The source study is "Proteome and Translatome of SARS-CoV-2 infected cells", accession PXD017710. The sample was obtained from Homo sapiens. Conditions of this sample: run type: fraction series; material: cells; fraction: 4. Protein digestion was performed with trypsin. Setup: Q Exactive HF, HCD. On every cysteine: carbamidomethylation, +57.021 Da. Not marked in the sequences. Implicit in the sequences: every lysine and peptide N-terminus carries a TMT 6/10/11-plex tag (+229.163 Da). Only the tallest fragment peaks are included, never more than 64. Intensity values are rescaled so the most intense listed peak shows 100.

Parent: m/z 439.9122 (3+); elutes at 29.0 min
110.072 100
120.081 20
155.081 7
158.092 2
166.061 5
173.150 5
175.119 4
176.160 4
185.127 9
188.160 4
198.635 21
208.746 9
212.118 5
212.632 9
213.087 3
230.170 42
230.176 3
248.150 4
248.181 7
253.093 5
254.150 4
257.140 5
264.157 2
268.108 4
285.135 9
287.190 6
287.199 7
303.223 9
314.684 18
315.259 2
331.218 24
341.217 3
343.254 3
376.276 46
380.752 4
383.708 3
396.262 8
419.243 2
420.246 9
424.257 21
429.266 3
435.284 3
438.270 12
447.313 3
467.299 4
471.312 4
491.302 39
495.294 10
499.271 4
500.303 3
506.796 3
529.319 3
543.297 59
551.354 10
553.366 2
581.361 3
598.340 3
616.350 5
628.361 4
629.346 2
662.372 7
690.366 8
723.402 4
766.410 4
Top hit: TPDFHDK
Est. probability: 90%
Molecular formula: C54[13C]8H94N12[15N]2O17; Calculated monoisotopic mass: 1316.7130 Da; Explained intensity: 60%; Cleavages seen: 5 of 6; Protein: Cytochrome c oxidase subunit 7B, mitochondrial (COX7B, P24311); Taxon: Homo sapiens; Order not fixed by the main ion series: P2-D3
Peak identities: 110.072 imm H, 120.081 imm F, 213.087 int. PD, 230.170 tag ion, 253.093 int. HD, 257.140 int. FH-28, 285.135 int. FH, 303.223 a1, 314.684 y3^2+, 331.218 b1, 376.276 y1, 491.302 y2, 543.297 b3, 628.361 y3, 662.372 a4, 690.366 b4